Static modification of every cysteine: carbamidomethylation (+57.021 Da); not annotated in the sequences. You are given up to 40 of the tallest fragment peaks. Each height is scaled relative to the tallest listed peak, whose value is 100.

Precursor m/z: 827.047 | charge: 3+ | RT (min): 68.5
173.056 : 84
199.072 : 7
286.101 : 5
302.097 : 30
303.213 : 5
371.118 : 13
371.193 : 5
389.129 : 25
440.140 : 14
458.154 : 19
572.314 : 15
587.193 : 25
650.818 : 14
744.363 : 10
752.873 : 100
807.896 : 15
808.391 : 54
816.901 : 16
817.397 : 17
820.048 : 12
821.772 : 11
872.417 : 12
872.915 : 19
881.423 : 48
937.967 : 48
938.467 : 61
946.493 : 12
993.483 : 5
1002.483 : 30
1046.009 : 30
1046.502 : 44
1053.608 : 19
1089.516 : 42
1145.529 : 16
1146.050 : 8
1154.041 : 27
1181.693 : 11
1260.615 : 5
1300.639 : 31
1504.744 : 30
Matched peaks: 303.21 y2, 572.31 y5, 946.49 y9, 1260.62 y12, 1504.74 y14, 752.87 y14^2, 816.90 y15^2, 881.42 y16^2, 937.97 y17^2, 1002.48 y18^2, 1046.01 y19^2, 1089.52 y20^2, 1154.04 y21^2, 173.06 b1, 302.10 b2, 389.13 b3, 371.19 y7-NH3^2, 744.36 y14-NH3^2, 807.90 y15-H2O^2, 808.39 y15-NH3^2, 872.42 y16-H2O^2, 872.92 y16-NH3^2, 993.48 y18-H2O^2, 1145.53 y21-NH3^2, 371.12 b3-H2O, 458.15 b4-H2O, 587.19 b5-H2O, 817.40 y15^2+i, 938.47 y17^2+i, 1046.50 y19^2+i
Candidate peptides:
1. (carb)-EESSELEQPFAQDTSSVGPDRK: 0.99
Matched intensity: 87%; Cleavages seen: 12 of 21; Precursor neutral mass: 2478.119 Da; Order taken from the database: P9-F10, A11-D13, T14-V17, G18-D20, R21-K22

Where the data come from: Species of origin: Homo sapiens. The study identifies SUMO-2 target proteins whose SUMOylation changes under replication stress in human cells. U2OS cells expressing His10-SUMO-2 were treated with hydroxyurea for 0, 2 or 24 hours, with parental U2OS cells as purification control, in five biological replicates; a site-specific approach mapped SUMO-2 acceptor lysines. Experimental condition: strain: U2OS; treatment: hydroxyurea; time: 2 h; extract: His10-SUMO-2 conjugate purification (denaturing). The sample was digested using trypsin. Fragmentation | HCD.